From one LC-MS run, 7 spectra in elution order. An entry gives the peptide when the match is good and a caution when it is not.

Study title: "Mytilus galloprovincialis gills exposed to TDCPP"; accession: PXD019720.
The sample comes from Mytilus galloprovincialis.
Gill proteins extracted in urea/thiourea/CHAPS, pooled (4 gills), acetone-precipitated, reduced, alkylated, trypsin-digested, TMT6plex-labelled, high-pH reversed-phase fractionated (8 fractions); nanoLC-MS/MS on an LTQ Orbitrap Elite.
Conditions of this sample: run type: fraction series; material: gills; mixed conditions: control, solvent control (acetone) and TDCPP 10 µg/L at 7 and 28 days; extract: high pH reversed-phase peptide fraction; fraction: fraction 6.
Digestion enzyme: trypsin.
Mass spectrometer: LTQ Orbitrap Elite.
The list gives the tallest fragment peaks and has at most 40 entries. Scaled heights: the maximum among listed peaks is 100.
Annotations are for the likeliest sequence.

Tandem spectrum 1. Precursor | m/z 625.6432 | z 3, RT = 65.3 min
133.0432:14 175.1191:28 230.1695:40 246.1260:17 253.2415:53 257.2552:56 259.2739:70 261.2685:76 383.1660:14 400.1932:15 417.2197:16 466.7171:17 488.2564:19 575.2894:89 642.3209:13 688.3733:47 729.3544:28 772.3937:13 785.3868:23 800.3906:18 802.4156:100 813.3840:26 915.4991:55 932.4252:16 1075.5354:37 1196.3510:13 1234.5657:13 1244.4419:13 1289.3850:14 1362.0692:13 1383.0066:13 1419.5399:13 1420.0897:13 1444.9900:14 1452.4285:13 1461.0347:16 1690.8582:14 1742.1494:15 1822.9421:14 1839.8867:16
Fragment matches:
m/z 133.0432: C(cam) immonium
m/z 175.1191: y1
m/z 230.1695: whole tag
m/z 400.1932: y3-NH3
m/z 417.2197: y3
m/z 488.2564: y4
m/z 575.2894: y5
m/z 642.3209: b3
m/z 688.3733: y6
m/z 729.3544: b4
m/z 772.3937: a5
m/z 785.3868: y7-NH3
m/z 800.3906: b5
m/z 802.4156: y7
m/z 915.4991: y8
m/z 1075.5354: y9
Peptide: [+229.1629]-SMH[+57.0215]SAC[+57.0215]LNLSANQR, favoured, 70%

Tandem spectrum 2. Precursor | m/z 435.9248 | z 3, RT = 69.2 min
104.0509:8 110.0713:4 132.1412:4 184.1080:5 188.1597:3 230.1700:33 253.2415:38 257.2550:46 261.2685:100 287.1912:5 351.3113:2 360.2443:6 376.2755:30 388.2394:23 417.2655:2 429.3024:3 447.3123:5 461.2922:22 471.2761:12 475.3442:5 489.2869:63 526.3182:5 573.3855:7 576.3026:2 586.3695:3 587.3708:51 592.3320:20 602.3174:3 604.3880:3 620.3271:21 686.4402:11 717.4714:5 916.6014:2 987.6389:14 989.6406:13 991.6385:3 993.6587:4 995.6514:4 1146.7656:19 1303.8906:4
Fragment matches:
m/z 104.0509: M immonium
m/z 230.1700: whole tag
m/z 287.1912: b1
m/z 360.2443: a2
m/z 376.2755: y1
m/z 388.2394: b2
m/z 429.3024: y2-H2O
m/z 447.3123: y2
m/z 461.2922: a3
m/z 471.2761: b3-H2O
m/z 489.2869: b3
m/z 587.3708: y4
m/z 592.3320: a4
m/z 602.3174: b4-H2O
m/z 620.3271: b4
m/z 686.4402: y5
Peptide: [+229.1629]-GTTMVGT[-18.0106]AK[+229.1629], probable, 90%
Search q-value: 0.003

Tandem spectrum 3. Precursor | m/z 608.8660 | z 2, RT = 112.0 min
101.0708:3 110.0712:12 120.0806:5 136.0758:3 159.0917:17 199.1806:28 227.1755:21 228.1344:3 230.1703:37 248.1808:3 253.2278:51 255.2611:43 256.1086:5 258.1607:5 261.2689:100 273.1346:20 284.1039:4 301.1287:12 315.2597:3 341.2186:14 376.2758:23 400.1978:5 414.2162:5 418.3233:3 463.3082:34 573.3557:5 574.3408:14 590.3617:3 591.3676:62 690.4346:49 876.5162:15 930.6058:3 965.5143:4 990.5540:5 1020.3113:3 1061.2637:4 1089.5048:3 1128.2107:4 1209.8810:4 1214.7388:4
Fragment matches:
m/z 101.0708: Q immonium
m/z 159.0917: W immonium
m/z 199.1806: a2
m/z 227.1755: b2
m/z 228.1344: internal LN
m/z 230.1703: whole tag
m/z 273.1346: internal NW-CO
m/z 301.1287: internal NW
m/z 341.2186: b3
m/z 376.2758: y1
m/z 400.1978: internal NWV
m/z 414.2162: internal LNW
m/z 463.3082: y2
m/z 573.3557: y3-H2O
m/z 574.3408: y3-NH3
m/z 591.3676: y3
m/z 690.4346: y4
m/z 876.5162: y5
m/z 990.5540: y6
Peptide: LLNWVQSK[+229.1629], secure, 99%
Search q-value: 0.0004

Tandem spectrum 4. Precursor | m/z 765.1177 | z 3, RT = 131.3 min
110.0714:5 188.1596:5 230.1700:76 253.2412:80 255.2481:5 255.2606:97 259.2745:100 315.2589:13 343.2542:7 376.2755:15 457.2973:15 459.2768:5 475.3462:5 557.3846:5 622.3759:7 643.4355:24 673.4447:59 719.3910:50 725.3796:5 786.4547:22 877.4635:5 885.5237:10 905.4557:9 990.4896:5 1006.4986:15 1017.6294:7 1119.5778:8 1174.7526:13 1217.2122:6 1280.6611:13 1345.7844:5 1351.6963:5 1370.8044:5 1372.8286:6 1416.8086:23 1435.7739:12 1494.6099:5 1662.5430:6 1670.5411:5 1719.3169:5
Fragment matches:
m/z 230.1700: whole tag
m/z 315.2589: a1
m/z 343.2542: b1
m/z 376.2755: y1
m/z 457.2973: b2
m/z 475.3462: y2
m/z 673.4447: y4
m/z 719.3910: b4
m/z 877.4635: a6
m/z 905.4557: b6
m/z 1006.4986: b7
m/z 1119.5778: b8
m/z 1174.7526: y7
Peptide: [+229.1629]-LNFN[+0.9840]GETIGSK[+229.1629]PTVK[+229.1629], secure, 98%
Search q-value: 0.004; Protein match: Transgelin (MGAL_10B011673, A0A8B6E9J1); Taxon: Mytilus galloprovincialis

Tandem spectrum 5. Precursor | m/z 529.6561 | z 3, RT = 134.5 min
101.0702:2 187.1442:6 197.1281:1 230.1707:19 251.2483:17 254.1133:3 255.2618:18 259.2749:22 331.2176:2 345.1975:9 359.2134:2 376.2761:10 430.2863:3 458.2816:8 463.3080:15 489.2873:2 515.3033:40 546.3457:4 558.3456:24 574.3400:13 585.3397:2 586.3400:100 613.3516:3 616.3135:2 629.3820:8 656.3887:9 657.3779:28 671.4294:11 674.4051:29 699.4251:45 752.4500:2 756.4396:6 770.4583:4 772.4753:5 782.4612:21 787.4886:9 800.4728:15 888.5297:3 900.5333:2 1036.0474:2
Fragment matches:
m/z 101.0702: Q immonium
m/z 230.1707: whole tag
m/z 345.1975: b1
m/z 376.2761: y1
m/z 430.2863: a2
m/z 458.2816: b2
m/z 463.3080: y2
m/z 515.3033: b3
m/z 546.3457: y3
m/z 558.3456: a4
m/z 586.3400: b4
m/z 656.3887: y4-H2O
m/z 657.3779: y4-NH3
m/z 671.4294: a5
m/z 674.4051: y4
m/z 699.4251: b5
m/z 770.4583: y5-NH3
m/z 772.4753: a6
m/z 782.4612: b6-H2O
m/z 787.4886: y5
m/z 800.4728: b6
m/z 888.5297: y6
Peptide: [+229.1629]-DLGALTLQT[-18.0106]SK[+229.1629], probable, 85%
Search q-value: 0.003; Protein match: Profilin (MGAL_10B041021, A0A8B6FT25); Taxon: Mytilus galloprovincialis

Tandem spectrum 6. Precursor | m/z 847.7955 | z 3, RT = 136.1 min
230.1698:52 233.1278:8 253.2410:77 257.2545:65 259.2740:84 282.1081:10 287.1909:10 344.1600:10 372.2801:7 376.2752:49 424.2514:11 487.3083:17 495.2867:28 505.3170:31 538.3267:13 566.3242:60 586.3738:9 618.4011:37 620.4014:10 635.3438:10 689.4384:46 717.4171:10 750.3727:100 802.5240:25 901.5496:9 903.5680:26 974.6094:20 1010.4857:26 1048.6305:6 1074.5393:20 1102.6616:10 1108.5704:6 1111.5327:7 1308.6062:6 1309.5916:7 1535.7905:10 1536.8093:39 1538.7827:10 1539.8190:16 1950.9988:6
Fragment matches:
m/z 230.1698: whole tag
m/z 282.1081: internal S[-18.0106]DP
m/z 287.1909: b1
m/z 376.2752: y1
m/z 424.2514: b2
m/z 487.3083: y2-H2O
m/z 495.2867: b3
m/z 505.3170: y2
m/z 538.3267: a4
m/z 566.3242: b4
m/z 618.4011: y3
m/z 635.3438: b5
m/z 689.4384: y4
m/z 750.3727: b6
m/z 802.5240: y5
m/z 903.5680: y6
m/z 974.6094: y7
m/z 1010.4857: b8
m/z 1074.5393: b20-H2O^2
m/z 1102.6616: y8
m/z 1111.5327: b9
m/z 1308.6062: b12-H2O
Peptide: [+229.1629]-GHAAS[-18.0106]DPYTAGSLQATLALEK[+229.1629], favoured, 70%; [+229.1629]-GHAASD[-18.0106]PYTAGSLQATLALEK[+229.1629], outside chance, 15%
Protein match: Putative C1q domain containing protein MgC1q8 (MgC1q8, F0V445); Taxon: Mytilus galloprovincialis

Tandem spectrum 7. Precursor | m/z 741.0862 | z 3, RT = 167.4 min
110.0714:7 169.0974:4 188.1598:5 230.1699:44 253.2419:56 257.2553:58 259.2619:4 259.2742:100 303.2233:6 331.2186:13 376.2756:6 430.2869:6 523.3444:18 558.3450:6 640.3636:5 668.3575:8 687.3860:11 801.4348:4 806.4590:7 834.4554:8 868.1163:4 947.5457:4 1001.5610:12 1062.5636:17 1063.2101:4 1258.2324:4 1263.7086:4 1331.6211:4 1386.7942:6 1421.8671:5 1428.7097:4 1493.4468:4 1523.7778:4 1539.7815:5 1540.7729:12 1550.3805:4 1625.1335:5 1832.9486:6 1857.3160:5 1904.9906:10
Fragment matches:
m/z 230.1699: whole tag
m/z 303.2233: a1
m/z 331.2186: b1
m/z 376.2756: y1
m/z 430.2869: b2
m/z 523.3444: y2
m/z 558.3450: b3
m/z 687.3860: b4
m/z 801.4348: y4
m/z 806.4590: a5
m/z 834.4554: b5
m/z 947.5457: b6
m/z 1062.5636: b7
m/z 1386.7942: y7
Peptide: [+229.1629]-TVQEFLDK[+229.1629]YDFK[+229.1629] isolated at M+1, probable, 90%
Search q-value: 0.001; Protein match: Protein N-terminal asparagine amidohydrolase (MGAL_10B020285, A0A8B6F376); Taxon: Mytilus galloprovincialis